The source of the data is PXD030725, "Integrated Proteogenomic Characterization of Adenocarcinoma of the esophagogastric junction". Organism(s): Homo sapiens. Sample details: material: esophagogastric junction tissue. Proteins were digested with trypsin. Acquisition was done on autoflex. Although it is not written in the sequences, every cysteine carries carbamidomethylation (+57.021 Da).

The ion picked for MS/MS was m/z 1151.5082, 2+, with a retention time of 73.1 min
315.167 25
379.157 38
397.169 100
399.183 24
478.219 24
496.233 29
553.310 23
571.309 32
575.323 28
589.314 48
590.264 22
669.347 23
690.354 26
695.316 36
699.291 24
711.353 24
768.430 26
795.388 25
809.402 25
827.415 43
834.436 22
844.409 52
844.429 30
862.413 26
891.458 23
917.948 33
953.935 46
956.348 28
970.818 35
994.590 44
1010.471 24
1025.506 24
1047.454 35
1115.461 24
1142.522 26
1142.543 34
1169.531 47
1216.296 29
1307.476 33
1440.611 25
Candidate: SSSLTLSWYGSSYDGGSAVQSY
ID confidence: fairly confident, 90%
Mass error: -2.4 ppm
Backbone bonds with an ion: 6 of 21
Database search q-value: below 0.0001
From protein: Myosin light chain kinase, smooth muscle (MYLK, Q15746)
Protein positions: 1345-1366
Taxon: Homo sapiens
Cleavage: one end was not made by the enzyme
Order taken from the database: S1-L6, S7-W8, G10-S11, S12-A18, Q20-Y22
Peak assignments:
315.167 25 ?
379.157 38 y3-18
397.169 100 y3
399.183 24 ?
478.219 24 y4-18
496.233 29 y4
553.310 23 ?
571.309 32 b6-18
575.323 28 ?
589.314 48 b6
590.264 22 ?
669.347 23 ?
690.354 26 ?
695.316 36 ?
699.291 24 ?
711.353 24 ?
768.430 26 ?
795.388 25 ?
809.402 25 ?
827.415 43 ?
834.436 22 ?
844.409 52 ?
844.429 30 b8-18
862.413 26 b8
891.458 23 ?
917.948 33 ?
953.935 46 ?
956.348 28 ?
970.818 35 ?
994.590 44 ?
1010.471 24 ?
1025.506 24 b9
1047.454 35 ?
1115.461 24 y11-18
1142.522 26 precursor-18^2+
1142.543 34 ?
1169.531 47 b11
1216.296 29 ?
1307.476 33 ?
1440.611 25 y14